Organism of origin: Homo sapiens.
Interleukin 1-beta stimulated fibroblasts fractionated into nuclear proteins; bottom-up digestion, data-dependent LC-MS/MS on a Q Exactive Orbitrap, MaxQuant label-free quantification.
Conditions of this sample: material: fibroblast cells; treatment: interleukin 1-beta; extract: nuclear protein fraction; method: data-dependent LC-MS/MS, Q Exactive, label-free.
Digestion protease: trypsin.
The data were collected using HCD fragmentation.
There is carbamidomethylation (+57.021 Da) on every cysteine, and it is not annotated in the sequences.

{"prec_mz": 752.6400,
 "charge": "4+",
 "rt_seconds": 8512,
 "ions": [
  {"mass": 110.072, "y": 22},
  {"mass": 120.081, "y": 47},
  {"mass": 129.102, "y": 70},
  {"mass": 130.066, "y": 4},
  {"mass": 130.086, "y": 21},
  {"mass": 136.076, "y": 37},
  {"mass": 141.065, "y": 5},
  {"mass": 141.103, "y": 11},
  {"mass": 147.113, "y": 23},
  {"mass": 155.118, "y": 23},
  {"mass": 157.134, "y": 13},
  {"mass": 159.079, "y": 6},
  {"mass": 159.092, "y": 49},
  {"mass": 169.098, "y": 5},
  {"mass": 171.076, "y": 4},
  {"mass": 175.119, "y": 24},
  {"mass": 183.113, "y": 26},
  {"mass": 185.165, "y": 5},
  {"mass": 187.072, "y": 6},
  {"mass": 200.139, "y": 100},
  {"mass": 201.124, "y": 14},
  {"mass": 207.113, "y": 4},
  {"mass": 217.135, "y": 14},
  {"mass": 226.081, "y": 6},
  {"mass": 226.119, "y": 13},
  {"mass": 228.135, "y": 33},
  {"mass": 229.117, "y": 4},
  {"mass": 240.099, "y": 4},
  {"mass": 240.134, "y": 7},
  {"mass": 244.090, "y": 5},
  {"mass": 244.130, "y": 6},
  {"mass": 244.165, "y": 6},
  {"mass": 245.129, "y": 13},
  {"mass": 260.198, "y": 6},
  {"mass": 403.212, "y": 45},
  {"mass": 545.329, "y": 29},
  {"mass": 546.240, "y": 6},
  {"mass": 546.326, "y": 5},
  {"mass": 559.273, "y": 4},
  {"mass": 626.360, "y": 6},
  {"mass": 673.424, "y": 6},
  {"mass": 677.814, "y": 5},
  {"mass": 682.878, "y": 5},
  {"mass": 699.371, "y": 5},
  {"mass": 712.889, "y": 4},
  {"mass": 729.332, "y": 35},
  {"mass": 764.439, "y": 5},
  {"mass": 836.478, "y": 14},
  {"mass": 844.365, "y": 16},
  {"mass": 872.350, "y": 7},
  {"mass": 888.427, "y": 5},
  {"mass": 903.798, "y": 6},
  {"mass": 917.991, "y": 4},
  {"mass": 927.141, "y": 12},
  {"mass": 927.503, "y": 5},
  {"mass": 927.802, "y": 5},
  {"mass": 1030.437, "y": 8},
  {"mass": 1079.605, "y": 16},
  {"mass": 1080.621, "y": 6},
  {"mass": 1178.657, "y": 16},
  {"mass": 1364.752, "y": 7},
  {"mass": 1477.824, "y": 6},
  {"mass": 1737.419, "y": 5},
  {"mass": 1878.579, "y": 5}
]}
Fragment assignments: 129.10 [y1-H2O+], 130.09 [y1-NH3+], 136.08 [Y immonium], 147.11 [y1+], 159.09 [W immonium], 183.11 [SL-H2O internal], 187.07 [AD internal], 200.14 [a2+], 201.12 [SL internal], 226.08 [EN-H2O internal], 228.14 [b2+], 229.12 [VE internal], 244.09 [EN internal], 244.13 [DK internal], 260.20 [y2+], 545.33 [y5+], 673.42 [y6+], 682.88 [y11++], 836.48 [y7+], 903.80 [y23+++], 917.99 [y15++], 1079.61 [y9+], 1178.66 [y10+], 1364.75 [y11+], 1477.82 [y12+]
First choice: NLADDSSENKVEN[Deamidated]LLWVDKYKPTSLK, 0.40 / NLADDSSENKVENLLWVDKYKPTSLK with an M+1 precursor, 0.35 / NLADDSSEN[Deamidated]KVENLLWVDKYKPTSLK, 0.10 / none of these, 0.15
Organism: Homo sapiens | Neutral mass: 3006.531 Da